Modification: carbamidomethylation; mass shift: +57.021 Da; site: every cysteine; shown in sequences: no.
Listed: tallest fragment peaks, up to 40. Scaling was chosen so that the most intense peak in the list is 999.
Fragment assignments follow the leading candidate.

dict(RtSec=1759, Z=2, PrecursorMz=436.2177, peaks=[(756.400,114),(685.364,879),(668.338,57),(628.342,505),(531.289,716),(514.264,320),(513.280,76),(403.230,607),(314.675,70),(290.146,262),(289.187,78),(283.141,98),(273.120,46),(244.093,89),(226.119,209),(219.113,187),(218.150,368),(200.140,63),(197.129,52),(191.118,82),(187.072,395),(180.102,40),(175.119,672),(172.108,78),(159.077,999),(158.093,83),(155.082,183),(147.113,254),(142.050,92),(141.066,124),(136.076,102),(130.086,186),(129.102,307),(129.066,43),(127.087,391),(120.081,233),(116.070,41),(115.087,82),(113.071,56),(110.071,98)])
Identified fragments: 175.119: y1 +R; 290.146: y2 +D; 403.230: y3 +I; 531.289: y4 +Q; 628.342: y5 +P; 314.675: y5^2; 685.364: y6 +G; 756.400: y7 +A; 187.072: b2 +N(deam)A; 244.093: b3 +G; 158.093: y1-NH3; 273.120: y2-NH3; 513.280: y4-H2O; 514.264: y4-NH3; 668.338: y6-NH3; 159.077: a2; 127.087: GP-CO internal; 129.066: AG internal; 155.082: GP internal; 226.119: PQ internal; 283.141: GPQ internal
Proposed sequence: N(deam)AGPQIDR
Estimated probability: 0.99
PTMs: deamidation on N1 | Molecular formula: C35H58N12O14 | Monoisotopic mass: 870.4195 Da | Error: +1.5 ppm | Matched intensity: 73% | Source protein: Glycogen debranching enzyme (AGL, P35573) | Neutral mass: 870.421 Da | Stretches of unproven order: none

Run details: Origin (species): Homo sapiens. Experimental condition: clinical group: histologically normal; time: adult; material: liver; extract: basic reversed-phase peptide fractionation; method: basic reversed-phase fractionation, LTQ Orbitrap Elite; fraction: 10. Proteins were proteolysed with trypsin. Which fragmentation method? HCD.